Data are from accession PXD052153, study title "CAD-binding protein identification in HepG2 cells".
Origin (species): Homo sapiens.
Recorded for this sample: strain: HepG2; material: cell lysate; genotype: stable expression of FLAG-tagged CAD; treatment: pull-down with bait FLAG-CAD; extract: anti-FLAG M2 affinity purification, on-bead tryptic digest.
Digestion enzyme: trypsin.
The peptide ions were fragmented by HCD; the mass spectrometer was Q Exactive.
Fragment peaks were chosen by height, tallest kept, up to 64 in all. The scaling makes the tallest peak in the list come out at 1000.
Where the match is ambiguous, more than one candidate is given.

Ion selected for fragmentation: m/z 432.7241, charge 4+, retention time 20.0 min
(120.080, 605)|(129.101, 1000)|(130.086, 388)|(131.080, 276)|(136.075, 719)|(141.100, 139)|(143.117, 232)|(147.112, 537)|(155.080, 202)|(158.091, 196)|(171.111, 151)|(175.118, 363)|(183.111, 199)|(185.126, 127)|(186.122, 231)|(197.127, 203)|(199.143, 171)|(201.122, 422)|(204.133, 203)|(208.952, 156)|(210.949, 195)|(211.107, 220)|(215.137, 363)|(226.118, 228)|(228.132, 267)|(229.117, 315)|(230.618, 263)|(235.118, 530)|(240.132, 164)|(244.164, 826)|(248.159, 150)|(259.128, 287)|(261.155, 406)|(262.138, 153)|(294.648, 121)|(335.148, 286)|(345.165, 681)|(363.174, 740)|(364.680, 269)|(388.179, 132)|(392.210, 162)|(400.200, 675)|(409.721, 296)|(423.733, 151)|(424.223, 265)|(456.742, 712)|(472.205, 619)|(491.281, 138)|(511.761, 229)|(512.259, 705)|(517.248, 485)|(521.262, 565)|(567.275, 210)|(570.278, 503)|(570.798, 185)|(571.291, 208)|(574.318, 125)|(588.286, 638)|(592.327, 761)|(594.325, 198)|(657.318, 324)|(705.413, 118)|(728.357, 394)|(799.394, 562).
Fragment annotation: 143.117: int AV-CO, 155.080: int PG, 158.091: y1-NH3, 171.111: int AV, 175.118: y1, 185.126: int LA, 201.122: int VE-CO, 211.107: int VE-H2O, 226.118: int PQ, 228.132: int GAV, 229.117: int VE, 230.618: b4²⁺, 235.118: b2, 259.128: b5²⁺, 294.648: b6²⁺, 335.148: y2, 345.165: b3-H2O, 363.174: b3, 364.680: y5²⁺, 400.200: y6²⁺, 456.742: y7²⁺, 472.205: y3, 512.259: y8-H2O²⁺, 517.248: b5, 521.262: y8²⁺, 570.278: b6-H2O, 570.798: y9²⁺, 588.286: b6, 657.318: y4, 728.357: y5, 799.394: y6
Likeliest peptide: HPQPGAVELAAK(+57.02)HC(+57.02)R
Estimated confidence: 85%
Alternative assignments: other (15%)
Intensity explained: 55%; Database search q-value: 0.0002; Protein match: Multifunctional protein CAD (CAD, P27708); Taxon: Homo sapiens; Observed mass: 1726.867 Da; Order not shown by the fragments: H1-P2